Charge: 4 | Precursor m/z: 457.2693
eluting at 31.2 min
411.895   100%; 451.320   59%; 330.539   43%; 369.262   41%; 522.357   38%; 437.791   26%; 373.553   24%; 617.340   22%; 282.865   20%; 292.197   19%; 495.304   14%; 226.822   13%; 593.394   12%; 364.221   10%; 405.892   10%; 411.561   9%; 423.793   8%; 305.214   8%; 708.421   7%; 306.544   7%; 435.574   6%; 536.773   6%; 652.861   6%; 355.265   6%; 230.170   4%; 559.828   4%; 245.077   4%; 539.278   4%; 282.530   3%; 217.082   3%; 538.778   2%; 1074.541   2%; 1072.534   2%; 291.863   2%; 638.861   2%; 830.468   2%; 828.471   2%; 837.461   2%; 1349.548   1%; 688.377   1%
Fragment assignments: internal DE-CO = 217.08; internal DE = 245.08; b2(3+) = 292.20; cleaved tag = 305.21; b3(3+) = 330.54; b1(2+) = 369.26; b4(3+) = 373.55; b5(3+) = 411.90; b6(3+) = 435.57; b2(2+) = 437.79; y1 = 451.32; b3(2+) = 495.30; y2 = 522.36; b4(2+) = 559.83; y3 = 593.39; b5(2+) = 617.34; b6(2+) = 652.86; b7(2+) = 688.38; y4 = 708.42; y5 = 837.46
ID: [TMTpro]-K[TMTpro]HDEDAAK[TMTpro] (almost certain, 99%)
Chemical formula: C61[13C]21H135N15[15N]6O24; Explained intensity: 79%; Cleavages seen: 7 of 7; Order not fixed by the main ion series: none

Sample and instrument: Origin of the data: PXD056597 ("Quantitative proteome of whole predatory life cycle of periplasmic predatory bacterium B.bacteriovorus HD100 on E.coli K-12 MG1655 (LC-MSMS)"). Taxonomy: Bdellovibrio bacteriovorus HD100. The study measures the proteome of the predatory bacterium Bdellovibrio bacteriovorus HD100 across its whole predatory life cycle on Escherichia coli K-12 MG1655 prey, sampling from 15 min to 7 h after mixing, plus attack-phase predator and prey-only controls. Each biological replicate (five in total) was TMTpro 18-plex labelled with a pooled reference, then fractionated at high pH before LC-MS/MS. The sample: strain: HD100 and K-12 MG1655; material: cell pellet; genotype: wild type; medium: Ca/HEPES buffer. Proteins were subjected to digestion with trypsin. Spectrometer: Orbitrap Fusion Lumos.